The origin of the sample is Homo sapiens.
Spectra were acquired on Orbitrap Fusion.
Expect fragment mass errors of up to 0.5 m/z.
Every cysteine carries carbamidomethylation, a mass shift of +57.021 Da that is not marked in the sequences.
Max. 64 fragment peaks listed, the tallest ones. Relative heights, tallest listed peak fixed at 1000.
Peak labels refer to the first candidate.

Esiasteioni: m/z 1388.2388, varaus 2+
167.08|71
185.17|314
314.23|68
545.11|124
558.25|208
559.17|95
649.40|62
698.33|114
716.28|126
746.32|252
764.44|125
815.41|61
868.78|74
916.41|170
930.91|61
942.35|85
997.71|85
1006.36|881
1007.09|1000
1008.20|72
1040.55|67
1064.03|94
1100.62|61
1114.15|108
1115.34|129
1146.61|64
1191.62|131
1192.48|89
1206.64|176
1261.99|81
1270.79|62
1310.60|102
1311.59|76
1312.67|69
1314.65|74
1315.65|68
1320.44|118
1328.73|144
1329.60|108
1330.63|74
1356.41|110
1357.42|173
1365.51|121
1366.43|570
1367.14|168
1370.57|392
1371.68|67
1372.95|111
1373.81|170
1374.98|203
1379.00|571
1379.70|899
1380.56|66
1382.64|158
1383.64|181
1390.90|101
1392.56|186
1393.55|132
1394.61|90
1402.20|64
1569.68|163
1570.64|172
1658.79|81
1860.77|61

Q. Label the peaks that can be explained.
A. 185.17 (y1 +R[Label:13C(6)15N(4)]), 314.23 (y2 +E), 716.28 (y6), 815.41 (y7 +V), 916.41 (y8 +T), 1146.61 (y10 +TE), 1314.65 (y12 +PA), 1569.68 (y15 +PAS), 1006.36 (y18^2 +YIR[Label:13C(6)15N(4)]), 1064.03 (y19^2 +D), 1270.79 (y23^2), 1320.44 (y24^2 +V), 649.40 (b6), 764.44 (b7 +D), 1040.55 (b9 +YI), 1206.64 (b10 +R[Label:13C(6)15N(4)]), 167.08 (y1-18), 698.33 (y6-18), 1383.64 (y13-18), 997.71 (y18-18^2), 746.32 (b7-18), 1379.00 (prec-18^2), 1315.65 (y12+i), 1570.64 (y15+i)

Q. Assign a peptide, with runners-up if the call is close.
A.
  K[Label:13C(6)15N(2)]VNVTVDYIR[Label:13C(6)15N(4)]PASPATETVPAFSER[Label:13C(6)15N(4)] - 0.99

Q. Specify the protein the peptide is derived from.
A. Staphylococcal nuclease domain-containing protein 1 (SND1, Q7KZF4), residues 414 to 438.

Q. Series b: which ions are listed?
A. b6, b7, b9 and b10.

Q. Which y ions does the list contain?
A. y1, y2, y6, y7, y8, y10, y12, y15, y18, y19, y23 and y24.